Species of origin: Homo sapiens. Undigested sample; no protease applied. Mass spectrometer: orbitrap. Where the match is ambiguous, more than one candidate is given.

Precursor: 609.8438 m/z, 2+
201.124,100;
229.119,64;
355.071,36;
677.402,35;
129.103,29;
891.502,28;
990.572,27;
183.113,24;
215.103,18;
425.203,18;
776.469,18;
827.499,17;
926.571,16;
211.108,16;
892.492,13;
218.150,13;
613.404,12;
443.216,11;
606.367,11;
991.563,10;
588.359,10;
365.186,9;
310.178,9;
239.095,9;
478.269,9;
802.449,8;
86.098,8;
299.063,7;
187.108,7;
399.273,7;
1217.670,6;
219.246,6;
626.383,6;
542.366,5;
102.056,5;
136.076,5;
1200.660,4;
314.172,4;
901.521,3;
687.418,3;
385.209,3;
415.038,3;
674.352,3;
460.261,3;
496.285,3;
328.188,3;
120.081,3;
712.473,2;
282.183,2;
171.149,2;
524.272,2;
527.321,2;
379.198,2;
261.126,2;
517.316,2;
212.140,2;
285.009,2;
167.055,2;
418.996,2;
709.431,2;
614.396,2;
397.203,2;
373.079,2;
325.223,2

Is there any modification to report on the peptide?
Yes, the peptide is modified: oxidation on M9.

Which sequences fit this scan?
  EVVDVAKLM(ox)KA - firm

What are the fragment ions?
86.098: imm(L/I); 102.056: a1+; 187.108: internal VD-CO; 201.124: a2+; 211.108: b2-H2O+; 215.103: internal VD; 218.150: y2+; 229.119: b2+; 261.126: internal LM(ox); 310.178: b3-H2O+; 314.172: internal VVD; 328.188: b3+; 365.186: y3+; 385.209: internal VDVA; 425.203: b4-H2O+; 443.216: b4+; 460.261: y4-H2O+; 478.269: y4+; 517.316: internal KLM(ox)K; 524.272: b5-H2O+; 542.366: y5-CH4SO+; 606.367: y5+; 613.404: y6-CH4SO+; 677.402: y6+; 712.473: y7-CH4SO+; 776.469: y7+; 827.499: y8-CH4SO+; 891.502: y8+; 926.571: y9-CH4SO+; 990.572: y9+

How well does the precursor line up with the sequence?
Theory gives m/z 609.8418; the error is then +3.4 ppm.